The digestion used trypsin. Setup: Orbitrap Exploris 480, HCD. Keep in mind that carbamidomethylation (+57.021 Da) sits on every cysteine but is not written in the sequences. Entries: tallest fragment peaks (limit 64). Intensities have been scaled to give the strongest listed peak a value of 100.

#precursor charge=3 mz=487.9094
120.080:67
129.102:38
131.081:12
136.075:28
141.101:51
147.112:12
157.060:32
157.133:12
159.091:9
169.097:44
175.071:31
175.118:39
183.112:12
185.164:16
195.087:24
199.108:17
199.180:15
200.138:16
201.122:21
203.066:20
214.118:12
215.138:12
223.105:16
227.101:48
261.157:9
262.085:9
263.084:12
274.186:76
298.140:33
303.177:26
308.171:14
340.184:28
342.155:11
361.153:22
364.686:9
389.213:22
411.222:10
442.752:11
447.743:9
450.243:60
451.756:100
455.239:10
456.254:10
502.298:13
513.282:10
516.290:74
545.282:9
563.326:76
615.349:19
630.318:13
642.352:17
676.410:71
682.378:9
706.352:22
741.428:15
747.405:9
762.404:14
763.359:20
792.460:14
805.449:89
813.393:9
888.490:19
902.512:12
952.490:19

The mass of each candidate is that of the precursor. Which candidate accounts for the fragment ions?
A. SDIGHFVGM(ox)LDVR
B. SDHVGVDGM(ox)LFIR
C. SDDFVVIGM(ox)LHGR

Option A: SDIGHFVGM(ox)LDVR. Tally of matched b and y ions: 9 for A, 3 for B and 2 for C.

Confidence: 99%
Explained peaks: {"y2": 274.186, "imm(F)": 120.080, "y1": 175.118, "b3-H2O": 298.140, "a2": 175.071, "y3": 389.213, "y6": 706.352, "b2": 203.066, "y8": 952.490, "y8-CH4SO": 888.490, "y6-CH4SO": 642.352, "y7-CH4SO": 741.428, "internal IGH": 308.171, "y4": 502.298, "internal GHF": 342.155, "internal IGHF": 455.239, "y9-CH4SO++": 513.282, "b8": 813.393, "y9++": 545.282}